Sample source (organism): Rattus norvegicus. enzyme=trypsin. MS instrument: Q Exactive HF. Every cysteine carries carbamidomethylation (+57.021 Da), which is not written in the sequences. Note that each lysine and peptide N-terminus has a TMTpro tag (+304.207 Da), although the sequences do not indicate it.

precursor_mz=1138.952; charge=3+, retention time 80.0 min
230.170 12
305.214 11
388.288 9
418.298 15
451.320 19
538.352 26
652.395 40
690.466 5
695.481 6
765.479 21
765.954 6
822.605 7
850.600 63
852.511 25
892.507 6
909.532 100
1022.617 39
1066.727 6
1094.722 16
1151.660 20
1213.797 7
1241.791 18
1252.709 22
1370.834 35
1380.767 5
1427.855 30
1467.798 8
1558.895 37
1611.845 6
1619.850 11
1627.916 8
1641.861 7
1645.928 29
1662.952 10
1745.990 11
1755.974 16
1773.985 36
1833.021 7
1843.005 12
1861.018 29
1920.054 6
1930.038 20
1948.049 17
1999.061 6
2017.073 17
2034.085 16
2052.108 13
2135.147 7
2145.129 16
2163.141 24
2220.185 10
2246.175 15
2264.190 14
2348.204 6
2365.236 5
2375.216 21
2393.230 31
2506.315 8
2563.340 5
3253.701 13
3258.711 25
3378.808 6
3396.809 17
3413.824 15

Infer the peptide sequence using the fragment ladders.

The neutral mass of the precursor (m/z 1138.952, 3+) is 3413.834 Da.

y series, read from the C-terminus, beginning at water plus a proton (19.018):
y1 451.320: +432.302 = K(+304.21)
y2 538.352: +87.032 = S
y3 652.395: +114.043 = N
y4 765.479: +113.084 = L/I
y5 852.511: +87.032 = S
y6 909.532: +57.021 = G
y7 1022.617: +113.085 = L/I
y8 1151.660: +129.043 = E
y9 1252.709: +101.049 = T
y10 1380.767: +128.058 = Q
y11 1467.798: +87.031 = S
y13 1641.861: +174.063 = a mass that would fit S + S
Delta mass, final y ion to intact peptide (MH+): 1772.98 = residues not identified by this step

Here is the b series, read from the N-terminus and starting from a proton (1.007):
b1 418.298: +417.291 = L/I with the terminal +304.21
b2 850.600: +432.302 = K(+304.21)
b4 1094.722: +244.122 = maybe F + P, or L/I + M; order not shown
b5 1241.791: +147.069 = F
b6 1370.834: +129.043 = E
b7 1427.855: +57.021 = G
b8 1558.895: +131.040 = M
b9 1645.928: +87.033 = S
b10 1773.985: +128.057 = Q
b11 1861.018: +87.033 = S
b12 1948.049: +87.031 = S
b14 2163.141: +215.092 = maybe N + T, or Q + S; order not shown
b15 2264.190: +101.049 = T
b16 2393.230: +129.040 = E
b17 2506.315: +113.085 = L/I
b18 2563.340: +57.025 = G

What the steps support is LK[244.122]FEGMSQSSSQTELGSLNSK; they leave the rest open. Mass does not tell L from I, so L stands for either.

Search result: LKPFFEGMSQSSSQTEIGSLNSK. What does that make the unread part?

The gap of 244.122 is PF, calculated 244.121.
The whole peptide comes to 3413.832 Da, against 3413.834 measured.

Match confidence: 0.99
Matched peaks: 305.214 -> cleaved tag | 418.298 -> b1 | 451.320 -> y1 | 538.352 -> y2 | 652.395 -> y3 | 765.479 -> y4 | 822.605 -> a2 | 850.600 -> b2 | 852.511 -> y5 | 892.507 -> y6-NH3 | 909.532 -> y6 | 1022.617 -> y7 | 1066.727 -> a4 | 1094.722 -> b4 | 1151.660 -> y8 | 1213.797 -> a5 | 1241.791 -> b5 | 1252.709 -> y9 | 1370.834 -> b6 | 1380.767 -> y10 | 1427.855 -> b7 | 1467.798 -> y11 | 1558.895 -> b8 | 1627.916 -> b9-H2O | 1641.861 -> y13 | 1645.928 -> b9 | 1745.990 -> a10 | 1755.974 -> b10-H2O | 1773.985 -> b10 | 1833.021 -> a11 | 1843.005 -> b11-H2O | 1861.018 -> b11 | 1920.054 -> a12 | 1930.038 -> b12-H2O | 1948.049 -> b12 | 2017.073 -> b13-H2O | 2135.147 -> a14 | 2145.129 -> b14-H2O | 2163.141 -> b14 | 2246.175 -> b15-H2O | 2264.190 -> b15 | 2365.236 -> a16 | 2375.216 -> b16-H2O | 2393.230 -> b16 | 2506.315 -> b17 | 2563.340 -> b18